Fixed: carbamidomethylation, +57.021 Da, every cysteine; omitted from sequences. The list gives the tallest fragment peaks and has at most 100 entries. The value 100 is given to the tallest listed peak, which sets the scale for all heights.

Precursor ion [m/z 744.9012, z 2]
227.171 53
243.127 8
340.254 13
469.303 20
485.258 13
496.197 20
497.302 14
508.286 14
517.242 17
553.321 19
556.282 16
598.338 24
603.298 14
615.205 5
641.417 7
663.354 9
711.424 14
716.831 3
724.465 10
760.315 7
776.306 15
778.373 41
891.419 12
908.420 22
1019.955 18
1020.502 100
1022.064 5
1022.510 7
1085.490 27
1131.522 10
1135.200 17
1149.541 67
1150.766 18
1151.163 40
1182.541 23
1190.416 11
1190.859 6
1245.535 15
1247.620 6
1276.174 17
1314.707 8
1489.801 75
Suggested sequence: LLIELEDWSDKK (confidence 90%)
Mods: none
Molecular formula: C68H109N15O22
Bond coverage: 5 of 11
Taxon: Homo sapiens
Order not fixed by the main ion series: L5-E6, W8-K12
Fragment matches:
227.17	b2+
340.25	b3+
469.30	b4+
485.26	int. IELE
517.24	int. WSDK
663.35	y5+
711.42	b6+
778.37	y6+
1020.50	y8+
1131.52	y9-H2O+
1149.54	y9+

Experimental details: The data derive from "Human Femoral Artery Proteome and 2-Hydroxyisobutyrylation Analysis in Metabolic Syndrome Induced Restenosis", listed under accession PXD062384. The sample was obtained from Homo sapiens. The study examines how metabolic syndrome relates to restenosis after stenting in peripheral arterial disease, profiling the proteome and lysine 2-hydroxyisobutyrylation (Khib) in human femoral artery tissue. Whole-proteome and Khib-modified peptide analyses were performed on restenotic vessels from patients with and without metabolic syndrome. The proteins had been digested by trypsin. Spectrometer: timsTOF Pro. The peak lists were processed by MaxQuant, which moves fragments of known charge to their 1+ m/z.